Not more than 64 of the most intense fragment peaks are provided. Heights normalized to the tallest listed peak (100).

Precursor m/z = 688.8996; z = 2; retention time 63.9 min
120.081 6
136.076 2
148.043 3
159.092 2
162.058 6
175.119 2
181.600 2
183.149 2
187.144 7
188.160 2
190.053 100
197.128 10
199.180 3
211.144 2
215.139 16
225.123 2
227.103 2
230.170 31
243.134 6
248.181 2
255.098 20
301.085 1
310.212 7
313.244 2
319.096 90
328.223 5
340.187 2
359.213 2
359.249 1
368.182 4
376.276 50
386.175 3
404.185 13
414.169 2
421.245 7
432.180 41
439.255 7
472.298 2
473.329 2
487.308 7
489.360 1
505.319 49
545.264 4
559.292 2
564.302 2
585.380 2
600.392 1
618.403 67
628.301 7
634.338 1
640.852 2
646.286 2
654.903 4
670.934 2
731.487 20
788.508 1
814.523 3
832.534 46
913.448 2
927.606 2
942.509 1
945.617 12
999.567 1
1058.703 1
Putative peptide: [Acetyl]-M[Oxidation]ELITILEK[TMT6plex]
Match probability: 99%
PTMs: acetylation on the N-terminus, oxidation on M1 and a TMT 6/10/11-plex tag on K9; Formula: C59[13C]4H110N11[15N]O19S; Theoretical neutral mass: 1375.7835 Da; Mass error: +0.8 ppm; Share of listed intensity explained: 89%; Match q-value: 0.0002; Protein: Importin subunit beta-1 (Kpnb1, P52296); Position in protein: 1-9; Observed mass: 1375.785 Da
Fragment matches:
120.081 6 unknown
136.076 2 unknown
148.043 3 unknown
159.092 2 unknown
162.058 6 a1
175.119 2 unknown
181.600 2 unknown
183.149 2 unknown
187.144 7 internal-IT-CO
188.160 2 unknown
190.053 100 b1
197.128 10 internal-IT-H2O
199.180 3 unknown
211.144 2 unknown
215.139 16 internal-IT
225.123 2 internal-EL-H2O
227.103 2 unknown
230.170 31 whole tag
243.134 6 internal-EL
248.181 2 unknown
255.098 20 b2-CH4SO
301.085 1 b2-H2O
310.212 7 internal-LIT-H2O
313.244 2 unknown
319.096 90 b2
328.223 5 internal-LIT
340.187 2 unknown
359.213 2 unknown
359.249 1 y1-NH3
368.182 4 b3-CH4SO
376.276 50 y1
386.175 3 unknown
404.185 13 a3
414.169 2 b3-H2O
421.245 7 unknown
432.180 41 b3
439.255 7 unknown
472.298 2 unknown
473.329 2 unknown
487.308 7 y2-H2O
489.360 1 unknown
505.319 49 y2
545.264 4 b4
559.292 2 unknown
564.302 2 unknown
585.380 2 unknown
600.392 1 y3-H2O
618.403 67 y3
628.301 7 b5-H2O
634.338 1 unknown
640.852 2 unknown
646.286 2 unknown
654.903 4 unknown
670.934 2 unknown
731.487 20 y4
788.508 1 unknown
814.523 3 y5-H2O
832.534 46 y5
913.448 2 unknown
927.606 2 y6-H2O
942.509 1 unknown
945.617 12 y6
999.567 1 unknown
1058.703 1 y7

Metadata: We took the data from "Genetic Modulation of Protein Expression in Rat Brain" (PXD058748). Taxonomy: Rattus norvegicus. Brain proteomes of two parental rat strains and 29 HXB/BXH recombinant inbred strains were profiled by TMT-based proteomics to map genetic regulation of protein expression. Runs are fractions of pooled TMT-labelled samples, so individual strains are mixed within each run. Experimental condition: material: whole brain. Enzyme: trypsin. The measurements used Orbitrap Fusion as the mass spectrometer and HCD for fragmentation.